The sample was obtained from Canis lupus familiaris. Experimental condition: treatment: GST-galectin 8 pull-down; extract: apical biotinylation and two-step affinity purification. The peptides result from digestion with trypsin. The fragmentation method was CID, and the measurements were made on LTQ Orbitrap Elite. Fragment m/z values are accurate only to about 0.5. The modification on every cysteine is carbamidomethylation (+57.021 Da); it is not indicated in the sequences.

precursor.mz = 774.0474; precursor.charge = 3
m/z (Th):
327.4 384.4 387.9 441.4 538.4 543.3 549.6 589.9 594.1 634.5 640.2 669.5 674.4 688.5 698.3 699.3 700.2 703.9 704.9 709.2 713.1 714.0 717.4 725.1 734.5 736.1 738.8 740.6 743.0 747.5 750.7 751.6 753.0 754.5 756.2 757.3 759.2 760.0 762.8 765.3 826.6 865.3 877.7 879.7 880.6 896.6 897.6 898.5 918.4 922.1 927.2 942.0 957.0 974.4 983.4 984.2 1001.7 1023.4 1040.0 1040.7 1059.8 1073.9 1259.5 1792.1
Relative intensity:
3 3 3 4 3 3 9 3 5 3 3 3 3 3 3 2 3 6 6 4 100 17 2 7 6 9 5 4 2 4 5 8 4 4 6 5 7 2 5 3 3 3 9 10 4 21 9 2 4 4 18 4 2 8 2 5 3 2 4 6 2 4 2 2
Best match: GALILSNVQPSDTM[Oxidation]VTQCE[Methyl]AR, probability 0.30
Measured neutral mass: 2319.120 Da
Fragment matches:
549.6  y4
877.7  y7
713.1  y12 2+
826.6  y14 2+
927.2  y16 2+
669.5  b7
896.6  b9
1073.9  b20 2+
750.7  b8-H2O
751.6  b8-NH3
879.7  b9-NH3
640.2  b13-H2O 2+
880.6  b9-NH3 13C
897.6  b9 13C